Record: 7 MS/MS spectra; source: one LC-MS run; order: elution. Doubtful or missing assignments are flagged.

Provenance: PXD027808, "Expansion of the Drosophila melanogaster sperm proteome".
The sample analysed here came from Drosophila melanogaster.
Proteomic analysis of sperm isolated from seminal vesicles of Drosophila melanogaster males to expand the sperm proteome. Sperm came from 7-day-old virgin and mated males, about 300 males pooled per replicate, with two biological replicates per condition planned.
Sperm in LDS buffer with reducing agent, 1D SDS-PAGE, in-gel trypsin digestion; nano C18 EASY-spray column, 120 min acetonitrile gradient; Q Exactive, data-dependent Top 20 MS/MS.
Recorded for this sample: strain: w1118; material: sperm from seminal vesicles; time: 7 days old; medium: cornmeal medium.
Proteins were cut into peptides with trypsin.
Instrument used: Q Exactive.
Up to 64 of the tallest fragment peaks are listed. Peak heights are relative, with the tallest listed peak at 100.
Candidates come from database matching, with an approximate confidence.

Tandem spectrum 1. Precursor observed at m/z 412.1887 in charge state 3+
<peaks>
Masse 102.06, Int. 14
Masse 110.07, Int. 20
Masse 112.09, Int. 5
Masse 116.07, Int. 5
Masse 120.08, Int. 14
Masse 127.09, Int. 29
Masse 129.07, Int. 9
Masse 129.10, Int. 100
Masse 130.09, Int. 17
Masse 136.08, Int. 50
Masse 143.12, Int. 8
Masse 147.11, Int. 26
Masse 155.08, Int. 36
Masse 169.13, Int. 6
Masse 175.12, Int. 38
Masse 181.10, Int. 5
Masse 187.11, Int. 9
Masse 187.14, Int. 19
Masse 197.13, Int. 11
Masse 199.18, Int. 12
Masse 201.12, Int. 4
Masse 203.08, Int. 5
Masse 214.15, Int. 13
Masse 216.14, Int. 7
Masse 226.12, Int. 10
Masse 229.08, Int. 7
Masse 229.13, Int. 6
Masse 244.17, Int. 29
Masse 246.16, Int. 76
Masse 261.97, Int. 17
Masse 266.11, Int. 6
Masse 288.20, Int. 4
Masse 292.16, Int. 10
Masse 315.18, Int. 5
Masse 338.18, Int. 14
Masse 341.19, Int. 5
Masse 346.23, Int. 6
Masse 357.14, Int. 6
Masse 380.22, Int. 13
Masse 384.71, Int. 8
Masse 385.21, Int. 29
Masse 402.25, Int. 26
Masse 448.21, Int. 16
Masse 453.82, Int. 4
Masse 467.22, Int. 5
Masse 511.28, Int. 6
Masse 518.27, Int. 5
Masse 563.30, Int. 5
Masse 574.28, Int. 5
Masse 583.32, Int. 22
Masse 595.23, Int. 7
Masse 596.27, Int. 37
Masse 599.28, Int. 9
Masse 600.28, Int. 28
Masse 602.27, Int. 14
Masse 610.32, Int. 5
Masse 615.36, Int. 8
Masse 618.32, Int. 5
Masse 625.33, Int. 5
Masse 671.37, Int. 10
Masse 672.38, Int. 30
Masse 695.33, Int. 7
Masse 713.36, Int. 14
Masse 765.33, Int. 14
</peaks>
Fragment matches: Imm-H (110.07); y1-18 (129.10); y1-17 (130.09); Imm-Y (136.08); y1 (147.11); y2-17 (187.11); b2 (229.08); y3 (341.19); b4 (357.14); y5 (602.27); y6 (765.33)
Peptide matches:
- (ac)-ADAGIYTC(cam)HGK - 70%
Precursor neutral mass: 1233.544 Da

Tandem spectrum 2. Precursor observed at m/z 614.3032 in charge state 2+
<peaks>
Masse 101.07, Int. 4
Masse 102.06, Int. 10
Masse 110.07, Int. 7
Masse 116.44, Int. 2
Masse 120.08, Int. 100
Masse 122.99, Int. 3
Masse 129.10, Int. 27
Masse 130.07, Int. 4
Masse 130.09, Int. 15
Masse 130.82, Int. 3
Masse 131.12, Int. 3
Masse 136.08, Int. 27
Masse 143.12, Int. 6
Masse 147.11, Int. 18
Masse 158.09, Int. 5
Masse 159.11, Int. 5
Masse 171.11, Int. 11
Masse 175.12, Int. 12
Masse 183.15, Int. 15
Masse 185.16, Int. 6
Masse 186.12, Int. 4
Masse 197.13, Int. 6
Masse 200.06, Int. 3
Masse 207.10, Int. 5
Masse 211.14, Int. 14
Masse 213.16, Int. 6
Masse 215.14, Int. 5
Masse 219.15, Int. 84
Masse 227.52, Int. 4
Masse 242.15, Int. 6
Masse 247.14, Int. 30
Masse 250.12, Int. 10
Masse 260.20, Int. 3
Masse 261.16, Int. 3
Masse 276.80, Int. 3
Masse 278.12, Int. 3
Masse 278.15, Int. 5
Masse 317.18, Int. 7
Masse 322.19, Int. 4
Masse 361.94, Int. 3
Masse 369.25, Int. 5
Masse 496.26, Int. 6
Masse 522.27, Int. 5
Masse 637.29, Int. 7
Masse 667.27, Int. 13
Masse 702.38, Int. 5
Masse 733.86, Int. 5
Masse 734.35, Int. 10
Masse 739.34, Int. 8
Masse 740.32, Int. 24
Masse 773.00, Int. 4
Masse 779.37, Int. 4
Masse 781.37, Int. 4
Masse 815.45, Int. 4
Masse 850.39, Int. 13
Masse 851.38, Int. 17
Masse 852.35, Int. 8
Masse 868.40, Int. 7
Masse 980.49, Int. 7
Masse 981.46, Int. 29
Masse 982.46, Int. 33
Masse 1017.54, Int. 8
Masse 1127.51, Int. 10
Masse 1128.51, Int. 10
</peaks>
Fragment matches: Imm-Q (101.07); Imm-E (102.06); Imm-F (120.08); y1-18 (129.10); y1-17 (130.09); y1 (147.11); int VL-28 (185.16); int VL (213.16); a2 (219.15); int LQ (242.15); b2 (247.14); y2 (278.15); y4 (496.26); y6 (740.32); y7-18 (850.39); y7 (868.40); y8 (981.46)
Peptide matches:
- FVLQN(deam)EFAMK - 85%
- FVLQ(deam)NEFAMK - 10%
Bonds covered: 6 of 9
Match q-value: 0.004
Precursor neutral mass: 1226.592 Da
Order not shown by the fragments: F1-V2, N5-E6, F7-A8

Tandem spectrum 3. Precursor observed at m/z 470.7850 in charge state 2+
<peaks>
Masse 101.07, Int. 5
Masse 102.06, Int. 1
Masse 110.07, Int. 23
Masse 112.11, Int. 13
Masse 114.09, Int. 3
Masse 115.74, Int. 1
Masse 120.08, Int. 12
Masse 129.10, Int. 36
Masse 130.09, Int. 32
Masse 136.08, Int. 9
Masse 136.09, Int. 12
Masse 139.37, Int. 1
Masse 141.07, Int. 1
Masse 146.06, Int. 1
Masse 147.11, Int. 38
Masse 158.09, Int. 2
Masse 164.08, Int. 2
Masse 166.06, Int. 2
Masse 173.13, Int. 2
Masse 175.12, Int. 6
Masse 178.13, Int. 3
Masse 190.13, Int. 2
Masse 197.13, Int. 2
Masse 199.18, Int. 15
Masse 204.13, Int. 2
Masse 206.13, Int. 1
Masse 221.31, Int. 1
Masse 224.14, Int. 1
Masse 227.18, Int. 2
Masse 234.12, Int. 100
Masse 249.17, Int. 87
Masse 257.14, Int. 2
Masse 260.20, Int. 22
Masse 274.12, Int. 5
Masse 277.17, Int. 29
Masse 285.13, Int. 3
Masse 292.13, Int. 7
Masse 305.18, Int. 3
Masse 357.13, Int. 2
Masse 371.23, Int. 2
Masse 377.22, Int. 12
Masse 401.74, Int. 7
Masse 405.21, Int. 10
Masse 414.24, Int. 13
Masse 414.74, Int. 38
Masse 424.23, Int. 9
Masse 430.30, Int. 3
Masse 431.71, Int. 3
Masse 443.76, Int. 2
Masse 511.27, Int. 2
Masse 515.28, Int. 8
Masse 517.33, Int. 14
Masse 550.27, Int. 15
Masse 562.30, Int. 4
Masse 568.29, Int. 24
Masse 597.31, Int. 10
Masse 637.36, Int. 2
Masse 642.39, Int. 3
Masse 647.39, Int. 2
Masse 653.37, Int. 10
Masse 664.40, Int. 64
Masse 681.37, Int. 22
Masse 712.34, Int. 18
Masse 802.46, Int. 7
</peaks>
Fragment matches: Imm-H (110.07); a1 (112.11); Imm-F (120.08); y1-18 (129.10); y1-17 (130.09); y1 (147.11); int LL-28 (199.18); int LL (227.18); a2 (249.17); int HF-28 (257.14); y2 (260.20); int FSG-18 (274.12); b2 (277.17); int HF (285.13); int FSG (292.13); int SGLL (371.23); int FSGL (405.21); b3 (424.23); y4 (430.30); b4 (511.27); y5 (517.33); b5-18 (550.27); b5 (568.29); a6 (653.37); y6 (664.40); b6 (681.37)
Peptide matches:
- (+26)-IHFSGLLK - 85%
Bonds covered: 6 of 7
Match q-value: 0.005
Precursor neutral mass: 939.555 Da
Order not shown by the fragments: I1-H2

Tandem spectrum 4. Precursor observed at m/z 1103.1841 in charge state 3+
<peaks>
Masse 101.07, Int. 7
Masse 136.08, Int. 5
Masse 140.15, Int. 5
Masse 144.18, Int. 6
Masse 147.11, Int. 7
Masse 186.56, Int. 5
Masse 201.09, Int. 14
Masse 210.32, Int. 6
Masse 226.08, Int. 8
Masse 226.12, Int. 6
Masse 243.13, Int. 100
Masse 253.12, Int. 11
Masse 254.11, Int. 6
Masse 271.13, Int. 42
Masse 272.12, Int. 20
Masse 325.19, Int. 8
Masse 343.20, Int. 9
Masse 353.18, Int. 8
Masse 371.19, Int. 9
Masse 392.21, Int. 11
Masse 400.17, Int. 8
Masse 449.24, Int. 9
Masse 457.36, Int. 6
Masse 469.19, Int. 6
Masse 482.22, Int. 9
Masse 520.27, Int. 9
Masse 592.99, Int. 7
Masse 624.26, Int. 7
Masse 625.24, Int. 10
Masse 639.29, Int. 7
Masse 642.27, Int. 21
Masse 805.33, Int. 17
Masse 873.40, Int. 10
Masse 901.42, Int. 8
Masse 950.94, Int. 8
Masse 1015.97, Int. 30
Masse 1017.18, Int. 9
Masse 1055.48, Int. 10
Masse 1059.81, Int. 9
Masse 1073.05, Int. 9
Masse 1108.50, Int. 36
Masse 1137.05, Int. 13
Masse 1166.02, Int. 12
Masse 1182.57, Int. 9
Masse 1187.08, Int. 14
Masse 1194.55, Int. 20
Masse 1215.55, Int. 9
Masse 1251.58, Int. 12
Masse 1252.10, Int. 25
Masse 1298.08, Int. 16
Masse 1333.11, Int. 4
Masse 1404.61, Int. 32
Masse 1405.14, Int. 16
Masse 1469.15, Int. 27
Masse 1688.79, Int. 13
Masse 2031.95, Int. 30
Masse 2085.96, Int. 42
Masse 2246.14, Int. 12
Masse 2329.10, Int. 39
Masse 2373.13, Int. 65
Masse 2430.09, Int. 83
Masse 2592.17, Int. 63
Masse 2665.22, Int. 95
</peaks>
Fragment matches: Imm-Q (101.07); Imm-Y (136.08); b2 (201.09); b3-18 (254.11); b3 (272.12); a4 (343.20); b4-18 (353.18); b4 (371.19); b5-18 (482.22); y15(2+) (950.94); y17(2+) (1108.50); y19(2+) (1215.55); y23(2+) (1469.15); y18 (2329.10); y19 (2430.09); b22-18 (2592.17)
Peptide matches:
- EAAVESQYTIEWTRPC(cam)DTWTANFYNVR - 90%
Bonds covered: 7 of 26
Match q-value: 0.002
Precursor neutral mass: 3306.530 Da
Order not shown by the fragments: E1-A2, E5-Y8, E11-W12, T13-R27

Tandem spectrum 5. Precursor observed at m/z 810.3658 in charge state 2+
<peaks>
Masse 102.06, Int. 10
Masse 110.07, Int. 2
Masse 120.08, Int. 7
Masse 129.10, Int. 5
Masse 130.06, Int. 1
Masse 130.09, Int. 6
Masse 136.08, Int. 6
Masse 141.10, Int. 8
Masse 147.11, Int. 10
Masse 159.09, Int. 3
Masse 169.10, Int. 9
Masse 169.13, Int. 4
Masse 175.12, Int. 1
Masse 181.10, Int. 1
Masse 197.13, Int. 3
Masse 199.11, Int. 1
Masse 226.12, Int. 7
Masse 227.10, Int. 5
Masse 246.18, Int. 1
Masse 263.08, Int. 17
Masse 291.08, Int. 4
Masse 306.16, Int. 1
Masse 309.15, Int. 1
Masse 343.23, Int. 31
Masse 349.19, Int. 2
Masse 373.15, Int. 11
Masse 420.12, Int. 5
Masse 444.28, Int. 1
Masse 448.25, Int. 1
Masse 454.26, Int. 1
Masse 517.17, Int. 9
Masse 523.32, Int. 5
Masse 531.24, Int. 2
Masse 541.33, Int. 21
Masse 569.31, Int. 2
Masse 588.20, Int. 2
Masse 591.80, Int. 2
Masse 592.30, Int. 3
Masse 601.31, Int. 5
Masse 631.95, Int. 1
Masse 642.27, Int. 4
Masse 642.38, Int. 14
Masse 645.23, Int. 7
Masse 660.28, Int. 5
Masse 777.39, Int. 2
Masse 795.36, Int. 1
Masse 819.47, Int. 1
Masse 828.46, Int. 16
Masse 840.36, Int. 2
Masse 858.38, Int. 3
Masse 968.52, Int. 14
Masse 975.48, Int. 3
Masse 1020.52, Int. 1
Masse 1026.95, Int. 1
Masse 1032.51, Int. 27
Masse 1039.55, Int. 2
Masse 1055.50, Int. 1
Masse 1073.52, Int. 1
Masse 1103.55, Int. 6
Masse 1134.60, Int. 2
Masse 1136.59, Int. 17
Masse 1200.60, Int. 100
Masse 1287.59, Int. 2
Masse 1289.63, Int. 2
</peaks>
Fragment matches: Imm-E (102.06); Imm-F (120.08); y1-18 (129.10); y1-17 (130.09); int PA-28 (141.10); y1 (147.11); Imm-W (159.09); int PA (169.10); int PV-28 (169.13); int TP-18 (181.10); int PV (197.13); int TP (199.11); int PAG (226.12); int EP (227.10); y2 (246.18); a2 (263.08); b2 (291.08); y3 (343.23); int PAGM(ox) (373.15); b3 (420.12); y4 (444.28); b4 (517.17); y5-18 (523.32); y5 (541.33); b5 (588.20); y11-18(2+) (591.80); y6 (642.38); b6 (645.23); int PAGM(ox)WT (660.28); y7 (828.46); y9-64 (968.52); y8 (975.48); y9 (1032.51); y10-64 (1039.55); y10 (1103.55); y11 (1200.60)
Peptide matches:
- C(pyrocam)FEPAGM(ox)WTPTPVK - 75%
Precursor neutral mass: 1618.717 Da

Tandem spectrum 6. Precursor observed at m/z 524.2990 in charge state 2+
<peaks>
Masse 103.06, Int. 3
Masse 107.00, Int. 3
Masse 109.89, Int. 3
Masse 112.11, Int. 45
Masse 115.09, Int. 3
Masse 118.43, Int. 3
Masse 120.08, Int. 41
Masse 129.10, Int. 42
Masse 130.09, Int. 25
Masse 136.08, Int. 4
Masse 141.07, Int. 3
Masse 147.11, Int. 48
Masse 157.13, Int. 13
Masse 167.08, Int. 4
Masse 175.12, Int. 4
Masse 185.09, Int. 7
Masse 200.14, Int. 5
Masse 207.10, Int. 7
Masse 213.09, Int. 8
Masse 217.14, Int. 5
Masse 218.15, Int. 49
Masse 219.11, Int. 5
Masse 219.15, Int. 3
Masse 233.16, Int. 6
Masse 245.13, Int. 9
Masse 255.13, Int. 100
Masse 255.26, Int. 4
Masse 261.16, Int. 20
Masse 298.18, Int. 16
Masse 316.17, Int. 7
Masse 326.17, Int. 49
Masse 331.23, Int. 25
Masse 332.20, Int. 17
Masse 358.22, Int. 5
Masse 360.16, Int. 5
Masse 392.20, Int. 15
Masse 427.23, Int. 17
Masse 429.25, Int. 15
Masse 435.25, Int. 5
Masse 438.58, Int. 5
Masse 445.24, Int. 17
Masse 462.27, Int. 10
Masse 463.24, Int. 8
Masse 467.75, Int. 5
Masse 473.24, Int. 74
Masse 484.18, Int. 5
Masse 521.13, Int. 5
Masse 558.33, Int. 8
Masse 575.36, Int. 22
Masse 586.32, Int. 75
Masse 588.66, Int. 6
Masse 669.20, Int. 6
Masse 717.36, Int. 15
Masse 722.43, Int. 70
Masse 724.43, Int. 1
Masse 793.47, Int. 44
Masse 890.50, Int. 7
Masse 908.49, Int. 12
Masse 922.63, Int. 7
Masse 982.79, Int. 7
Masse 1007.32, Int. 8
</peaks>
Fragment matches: y1-18 (129.10); y1-17 (130.09); y1 (147.11); y2-18 (200.14); y2 (218.15); int MLA (316.17); y3 (331.23); int LML (358.22); y4-17 (445.24); y4 (462.27); y5-17 (558.33); y5 (575.36); b5 (586.32); b6 (717.36)
Peptide matches:
- KQSELMLAK - 75%
Precursor neutral mass: 1046.583 Da

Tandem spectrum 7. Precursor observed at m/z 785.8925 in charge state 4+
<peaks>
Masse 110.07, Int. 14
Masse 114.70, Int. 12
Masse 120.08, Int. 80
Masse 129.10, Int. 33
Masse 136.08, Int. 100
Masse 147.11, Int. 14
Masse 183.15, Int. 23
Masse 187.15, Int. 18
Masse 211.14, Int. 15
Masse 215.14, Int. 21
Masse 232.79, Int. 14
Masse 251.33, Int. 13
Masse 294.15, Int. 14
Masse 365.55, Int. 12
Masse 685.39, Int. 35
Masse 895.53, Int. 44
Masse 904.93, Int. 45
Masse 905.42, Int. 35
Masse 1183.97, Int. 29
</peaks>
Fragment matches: Imm-H (110.07); Imm-F (120.08); y1-18 (129.10); Imm-Y (136.08); y1 (147.11); int PI-28 (183.15); int PI (211.14); y2 (294.15); b7 (685.39); b9 (895.53); y16(2+) (904.93)
Peptide matches:
- KSGDLLAPIIYC(cam)PELHFSEFASAIADM(ox)K with an M+1 precursor - 60%
Precursor neutral mass: 3139.541 Da (M+1 peak)